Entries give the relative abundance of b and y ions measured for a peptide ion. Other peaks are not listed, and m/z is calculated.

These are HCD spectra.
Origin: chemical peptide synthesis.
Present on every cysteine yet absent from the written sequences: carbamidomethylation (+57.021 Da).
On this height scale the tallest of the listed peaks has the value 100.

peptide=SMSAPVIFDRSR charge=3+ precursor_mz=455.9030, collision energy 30
175.119 2 y1
209.630 2 y3++
219.080 7 b2
262.151 2 y2
306.112 2 b3
397.219 2 y6++
418.252 7 y3
446.754 2 y7++
495.280 39 y8++
530.799 12 y9++
574.315 100 y10++
639.835 4 y11++
680.347 2 y5
793.432 2 y6

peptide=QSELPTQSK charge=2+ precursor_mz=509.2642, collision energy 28
147.113 7 y1
216.098 6 b2
234.145 6 y2
280.656 7 y5++
337.198 3 y6++
345.140 6 b3
362.203 3 y3
458.225 1 b4
463.251 6 y4
560.304 100 y5
673.388 11 y6
802.430 10 y7
871.416 1 b8
889.463 6 y8

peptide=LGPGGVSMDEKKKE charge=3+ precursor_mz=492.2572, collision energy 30
148.060 5 y1
171.113 15 b2
276.155 10 y2
331.198 13 y5++
404.250 5 y3
497.747 13 y8++
532.345 5 y4
547.282 3 y9++
575.792 21 y10++
604.303 77 y11++
652.829 62 y12++
661.388 5 y5
681.340 100 y13++
776.415 5 y6
907.455 5 y7
994.487 15 y8

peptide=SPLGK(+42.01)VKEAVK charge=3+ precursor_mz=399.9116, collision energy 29
147.113 38 y1
185.092 19 b2
246.181 6 y2
298.176 2 b3
317.218 8 y3
422.269 7 y7++
446.261 7 y4
450.779 100 y8++
507.321 100 y9++
555.848 19 y10++
574.356 13 y5
673.424 17 y6
843.530 2 y7
900.551 10 y8

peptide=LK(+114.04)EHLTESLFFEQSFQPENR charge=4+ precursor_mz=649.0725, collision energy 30
175.119 7 y1
258.132 13 y4++
289.162 10 y2
356.229 3 b2
418.204 5 y3
485.272 2 b3
515.257 100 y4
526.772 10 b8++
583.314 25 b9++
622.331 5 b4
643.316 39 y5
656.848 40 b10++
730.383 24 b11++
735.415 3 b5
790.384 20 y6
794.904 15 b12++
858.933 4 b13++
877.416 29 y7
902.449 6 b14++
1005.475 6 y8
1052.537 5 b8
1165.621 10 b9
1312.690 9 b10
1459.758 4 b11

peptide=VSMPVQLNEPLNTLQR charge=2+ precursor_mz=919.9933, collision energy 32
175.119 9 y1
187.108 6 b2
303.178 8 y2
318.148 1 b3
415.201 5 b4
416.262 6 y3
517.309 9 y4
631.352 11 y5
642.328 2 b6
663.362 4 y11++
744.436 4 y6
755.412 2 b7
761.423 26 y13++
826.943 6 y14++
841.489 100 y7
970.532 28 y8
998.498 1 b9
1084.575 75 y9
1095.550 3 b10
1197.659 55 y10
1208.634 1 b11
1325.717 35 y11
1424.786 12 y12
1521.838 25 y13

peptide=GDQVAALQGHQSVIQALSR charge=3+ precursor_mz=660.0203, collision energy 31
173.056 20 b2
175.119 16 y1
262.151 7 y2
301.114 53 b3
375.235 9 y3
400.183 10 b4
446.272 12 y4
471.220 6 b5
542.257 6 b6
569.820 14 y10++
574.331 19 y5
598.331 14 y11++
646.323 4 b13++
662.360 13 y12++
687.415 22 y6
702.865 7 b14++
718.902 27 y13++
754.421 42 y14++
786.483 8 y7
789.939 100 y15++
839.473 28 y16++
873.515 28 y8
977.480 3 b10
1001.574 22 y9
1138.633 6 y10
1195.654 16 y11
1323.713 3 y12